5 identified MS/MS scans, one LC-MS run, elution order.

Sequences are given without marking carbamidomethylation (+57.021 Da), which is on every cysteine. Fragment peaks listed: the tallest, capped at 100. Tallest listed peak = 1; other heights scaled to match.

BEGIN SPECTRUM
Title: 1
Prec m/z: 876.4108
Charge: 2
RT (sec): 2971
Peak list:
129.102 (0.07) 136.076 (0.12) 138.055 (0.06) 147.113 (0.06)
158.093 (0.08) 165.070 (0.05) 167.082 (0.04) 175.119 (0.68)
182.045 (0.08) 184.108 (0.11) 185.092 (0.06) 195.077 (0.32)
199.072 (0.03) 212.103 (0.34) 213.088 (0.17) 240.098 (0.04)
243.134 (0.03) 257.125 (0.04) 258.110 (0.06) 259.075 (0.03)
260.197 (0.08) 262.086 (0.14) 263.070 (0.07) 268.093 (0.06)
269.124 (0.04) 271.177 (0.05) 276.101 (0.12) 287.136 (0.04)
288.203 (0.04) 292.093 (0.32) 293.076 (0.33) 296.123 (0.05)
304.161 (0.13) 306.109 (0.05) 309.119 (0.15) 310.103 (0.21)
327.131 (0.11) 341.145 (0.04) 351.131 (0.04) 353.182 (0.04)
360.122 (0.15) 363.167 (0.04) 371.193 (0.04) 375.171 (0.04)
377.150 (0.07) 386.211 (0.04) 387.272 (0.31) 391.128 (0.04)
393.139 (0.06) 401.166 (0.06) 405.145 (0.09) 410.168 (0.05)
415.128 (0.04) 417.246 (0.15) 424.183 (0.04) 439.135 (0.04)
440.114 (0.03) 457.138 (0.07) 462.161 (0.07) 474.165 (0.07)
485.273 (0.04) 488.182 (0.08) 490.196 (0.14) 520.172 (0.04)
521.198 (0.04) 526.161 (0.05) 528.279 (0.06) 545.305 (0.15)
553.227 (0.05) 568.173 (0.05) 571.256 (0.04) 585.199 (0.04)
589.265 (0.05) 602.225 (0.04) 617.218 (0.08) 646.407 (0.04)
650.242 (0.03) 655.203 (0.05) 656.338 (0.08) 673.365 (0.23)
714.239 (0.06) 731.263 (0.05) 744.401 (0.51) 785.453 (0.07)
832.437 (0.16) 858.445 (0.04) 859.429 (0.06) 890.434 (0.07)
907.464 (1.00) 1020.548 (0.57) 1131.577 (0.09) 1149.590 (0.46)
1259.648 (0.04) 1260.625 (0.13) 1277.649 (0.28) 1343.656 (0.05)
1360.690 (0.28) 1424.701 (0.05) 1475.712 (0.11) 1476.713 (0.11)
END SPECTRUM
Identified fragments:
175.119 y1 +R
304.161 y2 +E
417.246 y3 +L
545.305 y4 +Q
673.365 y5 +Q
744.401 y6 +A
907.464 y7 +Y
1020.548 y8 +I
1149.590 y9 +E
1277.649 y10 +Q
212.103 b2 +NP
327.131 b3 +D
474.165 b4 +M(ox)
602.225 b5 +Q
731.263 b6 +E
158.093 y1-NH3
287.136 y2-NH3
528.279 y4-NH3
656.338 y5-NH3
890.434 y7-NH3
1131.577 y9-H2O
1259.648 y10-H2O
1260.625 y10-NH3
1360.690 y11-CH4SO
1475.712 y12-CH4SO
195.077 b2-NH3
309.119 b3-H2O
310.103 b3-NH3
410.168 b4-CH4SO
457.138 b4-NH3
585.199 b5-NH3
714.239 b6-NH3
184.108 a2
185.092 int(PD-CO)
213.088 int(PD)
240.098 int(QE-H2O)
243.134 int(EI)
257.125 int(QQ)
258.110 int(QE)
263.070 int(DM(ox))
276.101 int(M(ox)Q)
353.182 int(QEI-H2O)
360.122 int(PDM(ox))
363.167 int(YAQ)
371.193 int(QEI)
391.128 int(DM(ox)Q)
405.145 int(M(ox)QE)
488.182 int(PDM(ox)Q)
520.172 int(DM(ox)QE)
136.076 immonium Y
1476.713 y12-CH4SO+i
Candidates:
1. NPDM(ox)QEIYAQQLER with an M+1 precursor (confident)

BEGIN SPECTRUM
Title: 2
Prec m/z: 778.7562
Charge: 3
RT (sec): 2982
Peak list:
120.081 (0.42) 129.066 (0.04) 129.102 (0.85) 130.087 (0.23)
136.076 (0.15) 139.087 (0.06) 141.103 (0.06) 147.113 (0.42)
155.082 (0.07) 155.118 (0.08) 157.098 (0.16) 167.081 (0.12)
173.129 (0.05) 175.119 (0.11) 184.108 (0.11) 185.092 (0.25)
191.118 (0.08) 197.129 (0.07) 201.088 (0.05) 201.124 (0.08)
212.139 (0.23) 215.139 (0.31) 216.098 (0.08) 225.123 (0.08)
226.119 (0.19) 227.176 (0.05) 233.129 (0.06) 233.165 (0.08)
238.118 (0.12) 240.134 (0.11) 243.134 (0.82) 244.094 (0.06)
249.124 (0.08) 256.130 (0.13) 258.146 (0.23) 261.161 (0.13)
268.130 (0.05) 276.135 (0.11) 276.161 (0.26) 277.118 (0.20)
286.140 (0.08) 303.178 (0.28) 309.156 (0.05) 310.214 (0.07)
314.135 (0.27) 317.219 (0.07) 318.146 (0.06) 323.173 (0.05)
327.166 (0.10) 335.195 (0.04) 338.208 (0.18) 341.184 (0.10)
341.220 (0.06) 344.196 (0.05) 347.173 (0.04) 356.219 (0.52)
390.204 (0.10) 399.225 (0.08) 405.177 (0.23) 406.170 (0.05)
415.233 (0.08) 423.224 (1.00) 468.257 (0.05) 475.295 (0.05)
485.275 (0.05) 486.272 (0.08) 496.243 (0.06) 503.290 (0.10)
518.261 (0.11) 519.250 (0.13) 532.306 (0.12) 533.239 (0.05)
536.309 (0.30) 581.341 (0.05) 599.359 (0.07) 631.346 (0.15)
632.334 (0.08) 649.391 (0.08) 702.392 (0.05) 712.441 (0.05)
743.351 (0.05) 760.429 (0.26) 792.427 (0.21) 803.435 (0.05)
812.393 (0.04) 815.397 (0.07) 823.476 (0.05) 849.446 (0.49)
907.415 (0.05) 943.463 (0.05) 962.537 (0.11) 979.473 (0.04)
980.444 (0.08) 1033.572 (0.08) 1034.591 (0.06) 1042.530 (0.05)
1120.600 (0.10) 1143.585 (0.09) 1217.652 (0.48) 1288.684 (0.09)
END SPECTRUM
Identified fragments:
147.113 y1 +K
317.219 y3 +GI
532.306 y5 +SQ
792.427 y7 +PY
849.446 y8 +G
962.537 y9 +I
1033.572 y10 +A
1120.600 y11 +S
1217.652 y12 +P
1288.684 y13 +A
276.135 b2 +M(ox)K
405.177 b3 +E
518.261 b4 +I
631.346 b5 +I
702.392 b6 +A
803.435 b7 +T
129.102 y1-H2O
130.087 y1-NH3
258.146 y5-NH3²⁺
212.139 b2-CH4SO
341.184 b3-CH4SO
238.118 int(APS-H2O)
256.130 int(APS)
318.146 int(GPY)
327.166 int(APSA)
338.208 int(EII-H2O)
356.219 int(EII)
415.233 int(ATNK)
533.239 int(PYSQG)
136.076 immonium Y
Candidates:
1. M(ox)KEIIATNKAPSAIGPYSQGIK with an M+1 precursor (fairly confident)

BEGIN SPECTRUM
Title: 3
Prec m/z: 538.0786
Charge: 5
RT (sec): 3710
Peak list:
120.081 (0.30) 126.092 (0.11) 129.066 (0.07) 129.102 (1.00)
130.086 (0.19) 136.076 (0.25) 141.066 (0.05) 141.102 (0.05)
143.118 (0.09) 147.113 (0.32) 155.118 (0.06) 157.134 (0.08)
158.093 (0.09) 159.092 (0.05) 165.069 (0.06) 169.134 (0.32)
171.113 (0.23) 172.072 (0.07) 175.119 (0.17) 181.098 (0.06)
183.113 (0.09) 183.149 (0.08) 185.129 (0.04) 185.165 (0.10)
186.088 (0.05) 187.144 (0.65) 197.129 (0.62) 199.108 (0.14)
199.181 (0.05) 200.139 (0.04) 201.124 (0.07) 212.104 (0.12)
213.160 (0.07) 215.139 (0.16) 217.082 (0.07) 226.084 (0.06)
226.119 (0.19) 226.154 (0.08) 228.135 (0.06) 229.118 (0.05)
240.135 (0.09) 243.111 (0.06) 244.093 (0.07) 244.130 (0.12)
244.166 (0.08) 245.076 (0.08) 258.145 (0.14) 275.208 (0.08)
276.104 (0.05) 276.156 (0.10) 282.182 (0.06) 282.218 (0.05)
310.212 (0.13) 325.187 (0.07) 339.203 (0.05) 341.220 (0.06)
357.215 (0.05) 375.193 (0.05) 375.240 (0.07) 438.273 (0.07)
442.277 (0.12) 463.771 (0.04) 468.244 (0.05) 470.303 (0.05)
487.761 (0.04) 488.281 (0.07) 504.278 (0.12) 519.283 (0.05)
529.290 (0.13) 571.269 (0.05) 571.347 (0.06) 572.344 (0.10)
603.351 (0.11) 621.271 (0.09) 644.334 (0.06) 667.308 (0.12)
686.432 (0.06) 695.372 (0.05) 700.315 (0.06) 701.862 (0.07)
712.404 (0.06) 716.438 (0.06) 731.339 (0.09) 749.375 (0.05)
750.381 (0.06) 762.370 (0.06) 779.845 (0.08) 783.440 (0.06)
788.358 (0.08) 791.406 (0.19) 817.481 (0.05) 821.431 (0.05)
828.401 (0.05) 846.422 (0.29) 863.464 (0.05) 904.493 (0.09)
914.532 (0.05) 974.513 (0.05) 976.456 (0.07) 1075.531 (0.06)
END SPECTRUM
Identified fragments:
147.113 y1 +K
276.156 y2 +E
621.271 y5 +SEE
749.375 y6 +K
375.193 y6²⁺
846.422 y7 +P
974.513 y8 +K
487.761 y8²⁺
667.308 y11²⁺ +DED
731.339 y13²⁺ +GA
788.358 y14²⁺ +N
215.139 b2 +TL
571.347 b5 +DKL
463.771 b8²⁺ +IQN
129.102 y1-H2O
130.086 y1-NH3
258.145 y2-H2O
828.401 y7-H2O
779.845 y14-NH3²⁺
197.129 b2-H2O
187.144 a2
243.111 int(NGA)
244.093 int(GAD)
357.215 int(LDK)
571.269 int(PKSEE)
700.315 int(PKSEEE)
750.381 y6+i
Candidates:
1. TLDKLIQNAINGADEDKPKSEEEK with an M+1 precursor (confident)

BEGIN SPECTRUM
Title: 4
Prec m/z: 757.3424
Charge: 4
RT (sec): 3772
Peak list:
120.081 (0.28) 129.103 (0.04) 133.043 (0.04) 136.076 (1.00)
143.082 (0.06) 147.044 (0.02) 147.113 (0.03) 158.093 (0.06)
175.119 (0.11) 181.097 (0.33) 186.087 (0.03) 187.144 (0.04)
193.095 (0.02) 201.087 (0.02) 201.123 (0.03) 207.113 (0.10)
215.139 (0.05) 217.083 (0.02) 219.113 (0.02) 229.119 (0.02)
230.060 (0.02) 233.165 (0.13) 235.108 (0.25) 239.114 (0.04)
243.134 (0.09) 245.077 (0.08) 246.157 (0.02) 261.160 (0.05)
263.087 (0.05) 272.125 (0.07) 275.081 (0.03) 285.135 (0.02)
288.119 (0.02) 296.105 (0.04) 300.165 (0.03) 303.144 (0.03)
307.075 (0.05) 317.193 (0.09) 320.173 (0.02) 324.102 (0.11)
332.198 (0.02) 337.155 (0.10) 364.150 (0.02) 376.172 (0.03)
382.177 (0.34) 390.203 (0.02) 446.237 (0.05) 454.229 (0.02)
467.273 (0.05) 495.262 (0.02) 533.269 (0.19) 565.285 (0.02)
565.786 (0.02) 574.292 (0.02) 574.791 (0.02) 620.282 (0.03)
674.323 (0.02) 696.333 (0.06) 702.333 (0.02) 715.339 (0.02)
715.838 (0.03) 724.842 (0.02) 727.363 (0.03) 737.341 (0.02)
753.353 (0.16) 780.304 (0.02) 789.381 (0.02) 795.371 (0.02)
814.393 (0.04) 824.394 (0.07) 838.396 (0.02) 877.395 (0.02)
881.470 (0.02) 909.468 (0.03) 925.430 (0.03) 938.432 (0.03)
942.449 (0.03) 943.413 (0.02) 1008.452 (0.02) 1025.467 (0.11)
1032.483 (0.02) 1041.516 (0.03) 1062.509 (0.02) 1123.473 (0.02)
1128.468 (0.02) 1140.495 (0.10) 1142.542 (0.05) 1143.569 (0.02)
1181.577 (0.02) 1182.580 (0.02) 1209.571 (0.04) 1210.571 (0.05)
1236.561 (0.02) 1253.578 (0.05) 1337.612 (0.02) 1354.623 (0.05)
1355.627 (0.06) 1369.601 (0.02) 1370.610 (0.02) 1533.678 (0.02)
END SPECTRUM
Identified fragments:
175.119 y1 +R
246.157 y2 +A
317.193 y3 +A
446.237 y4 +E
533.269 y5 +S
696.333 y6 +Y
753.353 y7 +G
824.394 y8 +A
938.432 y9 +N
1025.467 y10 +S
1140.495 y11 +D
1253.578 y12 +I
1354.623 y13 +T
324.102 b2 +YC
158.093 y1-NH3
300.165 y3-NH3
1123.473 y11-NH3
1236.561 y12-NH3
737.341 y14-H2O²⁺
1032.483 y19-NH3²⁺
296.105 a2
1008.452 precursor³⁺
143.082 int(AA)
186.087 int(NA)
187.144 int(TI-CO)
201.087 int(EA)
201.123 int(ID-CO)
215.139 int(TI)
217.083 int(SE)
229.119 int(ID)
239.114 int(HT)
272.125 int(EAA)
275.081 int(CN)
285.135 int(FH)
288.119 int(SEA)
320.173 int(YR)
120.081 immonium F
133.043 immonium C(cam)
136.076 immonium Y
1355.627 y13+i
Candidates:
1. YCNADYRPPFTFHTIDSNAGYSEAAR with an M+3 precursor (fairly confident)

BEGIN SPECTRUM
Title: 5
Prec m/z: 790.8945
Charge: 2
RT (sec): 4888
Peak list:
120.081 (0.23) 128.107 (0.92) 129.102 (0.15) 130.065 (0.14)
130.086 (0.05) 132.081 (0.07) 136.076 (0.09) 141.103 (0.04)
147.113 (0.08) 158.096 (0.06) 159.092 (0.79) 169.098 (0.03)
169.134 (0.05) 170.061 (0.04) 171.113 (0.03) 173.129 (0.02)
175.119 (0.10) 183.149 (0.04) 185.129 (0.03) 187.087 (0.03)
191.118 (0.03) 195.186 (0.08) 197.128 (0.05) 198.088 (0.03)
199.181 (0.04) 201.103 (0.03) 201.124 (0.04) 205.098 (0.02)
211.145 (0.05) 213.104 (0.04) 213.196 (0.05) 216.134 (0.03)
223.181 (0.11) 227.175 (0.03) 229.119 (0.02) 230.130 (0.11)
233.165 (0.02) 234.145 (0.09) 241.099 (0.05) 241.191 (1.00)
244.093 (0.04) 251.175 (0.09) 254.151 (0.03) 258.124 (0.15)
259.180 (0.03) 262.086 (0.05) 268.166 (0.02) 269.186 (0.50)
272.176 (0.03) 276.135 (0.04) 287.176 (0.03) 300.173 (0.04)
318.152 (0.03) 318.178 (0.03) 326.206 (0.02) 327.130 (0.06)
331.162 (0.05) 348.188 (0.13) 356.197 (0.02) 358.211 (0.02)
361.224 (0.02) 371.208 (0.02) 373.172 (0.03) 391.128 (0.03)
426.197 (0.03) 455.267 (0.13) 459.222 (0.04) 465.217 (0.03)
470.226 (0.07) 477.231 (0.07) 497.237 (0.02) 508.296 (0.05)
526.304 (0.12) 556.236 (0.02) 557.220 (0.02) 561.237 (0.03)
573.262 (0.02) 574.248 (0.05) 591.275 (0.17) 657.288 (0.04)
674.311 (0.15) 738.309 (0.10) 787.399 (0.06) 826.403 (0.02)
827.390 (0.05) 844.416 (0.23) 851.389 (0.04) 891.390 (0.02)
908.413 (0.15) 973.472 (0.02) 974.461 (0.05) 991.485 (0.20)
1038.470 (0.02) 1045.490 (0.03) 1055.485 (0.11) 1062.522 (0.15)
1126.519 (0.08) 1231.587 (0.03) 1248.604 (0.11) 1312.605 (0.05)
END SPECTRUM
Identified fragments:
147.113 y1 +K
234.145 y2 +S
348.188 y3 +N
477.231 y4 +E
591.275 y5 +N
738.309 y6 +M(ox)
851.389 y7 +L
426.197 y7²⁺
908.413 y8 +G
1055.485 y9 +F
1126.519 y10 +A
1312.605 y11 +W
269.186 b2 +(ac)-LI
455.267 b3 +W
526.304 b4 +A
129.102 y1-H2O
130.086 y1-NH3
216.134 y2-H2O
331.162 y3-NH3
459.222 y4-H2O
573.262 y5-H2O
574.248 y5-NH3
674.311 y6-CH4SO
787.399 y7-CH4SO
844.416 y8-CH4SO
891.390 y8-NH3
991.485 y9-CH4SO
1062.522 y10-CH4SO
1248.604 y11-CH4SO
251.175 b2-H2O
508.296 b4-H2O
128.107 a1
241.191 a2
171.113 int(GL)
205.098 int(FG)
230.130 int(WA-CO)
244.093 int(NE)
258.124 int(WA)
262.086 int(M(ox)N)
272.176 int(IW-CO)
276.135 int(AFG)
300.173 int(IW)
371.208 int(IWA)
391.128 int(M(ox)NE)
465.217 int(FGLM(ox))
120.081 immonium F
159.092 immonium W
Candidates:
1. (ac)-LIWAFGLM(ox)NENSK (fairly confident)

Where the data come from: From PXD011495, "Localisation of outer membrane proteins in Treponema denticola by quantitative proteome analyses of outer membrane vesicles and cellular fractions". This one is from Treponema denticola ATCC 35405. Sample conditions: strain: ATCC 35405. Protease: trypsin. Data were collected with HCD fragmentation on Q Exactive.